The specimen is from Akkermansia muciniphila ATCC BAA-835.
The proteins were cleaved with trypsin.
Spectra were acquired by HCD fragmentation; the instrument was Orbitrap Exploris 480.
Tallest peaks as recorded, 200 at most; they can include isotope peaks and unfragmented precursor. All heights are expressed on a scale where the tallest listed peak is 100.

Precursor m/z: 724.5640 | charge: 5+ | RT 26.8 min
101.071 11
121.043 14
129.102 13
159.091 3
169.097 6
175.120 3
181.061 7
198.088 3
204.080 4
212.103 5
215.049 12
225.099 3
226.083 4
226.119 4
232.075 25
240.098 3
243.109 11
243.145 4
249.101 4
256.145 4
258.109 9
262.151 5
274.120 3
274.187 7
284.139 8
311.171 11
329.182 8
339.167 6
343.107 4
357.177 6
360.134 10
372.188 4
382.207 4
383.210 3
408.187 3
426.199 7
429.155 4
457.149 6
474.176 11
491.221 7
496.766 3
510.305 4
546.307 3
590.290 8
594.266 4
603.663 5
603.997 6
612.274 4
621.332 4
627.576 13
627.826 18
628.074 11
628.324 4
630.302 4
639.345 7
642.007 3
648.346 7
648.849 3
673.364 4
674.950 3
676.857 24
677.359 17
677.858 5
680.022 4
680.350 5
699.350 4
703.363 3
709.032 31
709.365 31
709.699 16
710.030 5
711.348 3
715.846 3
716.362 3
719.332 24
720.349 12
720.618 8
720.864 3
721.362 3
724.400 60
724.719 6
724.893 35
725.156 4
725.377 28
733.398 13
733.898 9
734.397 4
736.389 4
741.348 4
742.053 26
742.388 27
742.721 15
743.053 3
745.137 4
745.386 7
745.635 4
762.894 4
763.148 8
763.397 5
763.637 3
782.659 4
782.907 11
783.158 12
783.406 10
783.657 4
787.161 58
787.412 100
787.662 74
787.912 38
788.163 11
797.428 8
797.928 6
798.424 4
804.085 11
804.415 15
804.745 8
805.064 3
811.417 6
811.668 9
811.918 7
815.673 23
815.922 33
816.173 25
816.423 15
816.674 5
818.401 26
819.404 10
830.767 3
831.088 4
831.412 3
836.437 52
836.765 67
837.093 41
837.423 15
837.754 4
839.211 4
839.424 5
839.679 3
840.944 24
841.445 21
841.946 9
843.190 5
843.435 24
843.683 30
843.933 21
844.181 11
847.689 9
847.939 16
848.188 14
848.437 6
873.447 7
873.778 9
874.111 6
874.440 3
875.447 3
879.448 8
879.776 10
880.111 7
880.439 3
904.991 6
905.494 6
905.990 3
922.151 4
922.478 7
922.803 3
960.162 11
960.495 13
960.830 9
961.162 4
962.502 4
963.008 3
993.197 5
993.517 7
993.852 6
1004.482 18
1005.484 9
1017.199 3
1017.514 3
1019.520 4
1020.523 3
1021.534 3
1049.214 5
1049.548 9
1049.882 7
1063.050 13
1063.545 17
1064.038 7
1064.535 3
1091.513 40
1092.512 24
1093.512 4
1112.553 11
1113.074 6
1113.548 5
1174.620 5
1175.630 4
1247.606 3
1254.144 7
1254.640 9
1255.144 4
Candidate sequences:
  CQQNPAVNKEPWVSNDKSQLGGFVYRPGVSSAR (0.99)
PTMs: none; Formula: C157H244N48O49S; Precursor mass error: +1.1 ppm; Bonds covered: 22 of 32; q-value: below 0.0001; Neutral mass: 3617.784 Da; Order taken from the database: C1-Q2, P5-V7, G22-F23, Y25-R26, P27-A32
Peak annotations: 175.120 is y1 +R, 673.364 is y7, 496.766 is y9^2 +YR, 546.307 is y10^2 +V, 648.346 is y12^2 +GF, 676.857 is y13^2 +G, 733.398 is y14^2 +L, 797.428 is y15^2 +Q, 840.944 is y16^2 +S, 904.991 is y17^2 +K, 603.663 is y17^3, 962.502 is y18^2 +D, 642.007 is y18^3, 1019.520 is y19^2 +N, 680.022 is y19^3, 1063.050 is y20^2 +S, 709.032 is y20^3, 742.053 is y21^3 +V, 804.085 is y22^3 +W, 1254.144 is y23^2 +P, 836.437 is y23^3, 879.448 is y24^3 +E, 922.151 is y25^3 +K, 960.162 is y26^3 +N, 1049.214 is y29^3 +PAV, 232.075 is b2 +CQ, 360.134 is b3 +Q, 474.176 is b4 +N, 639.345 is y12-H2O^2, 215.049 is b2-NH3, 343.107 is b3-NH3, 457.149 is b4-NH3, 1004.482 is b18-H2O^2, 204.080 is a2, 311.171 is int. SQL-H2O, 329.182 is int. SQL, 372.188 is int. NKE, 382.207 is int. NPAV, 383.210 is int. PWV, 510.305 is int. PAVNK, 101.071 is imm Q, 159.091 is imm W, 603.997 is y17^3 M+1, 648.849 is y12^2 M+1, 677.359 is y13^2 M+1, 677.858 is y13^2 M+2, 709.365 is y20^3 M+1, 709.699 is y20^3 M+2, 710.030 is y20^3 M+3, 733.898 is y14^2 M+1, 734.397 is y14^2 M+2, 742.388 is y21^3 M+1, 742.721 is y21^3 M+2, 743.053 is y21^3 M+3, 797.928 is y15^2 M+1, 798.424 is y15^2 M+2, 804.415 is y22^3 M+1, 804.745 is y22^3 M+2, 836.765 is y23^3 M+1, 837.093 is y23^3 M+2, 837.423 is y23^3 M+3, 841.445 is y16^2 M+1, 841.946 is y16^2 M+2, 879.776 is y24^3 M+1, 880.111 is y24^3 M+2, 880.439 is y24^3 M+3, 905.494 is y17^2 M+1, 905.990 is y17^2 M+2, 922.478 is y25^3 M+1, 960.495 is y26^3 M+1, 960.830 is y26^3 M+2, 961.162 is y26^3 M+3, 963.008 is y18^2 M+1, 1049.548 is y29^3 M+1, 1049.882 is y29^3 M+2, 1063.545 is y20^2 M+1, 1064.038 is y20^2 M+2, 1064.535 is y20^2 M+3, 1254.640 is y23^2 M+1, 1255.144 is y23^2 M+2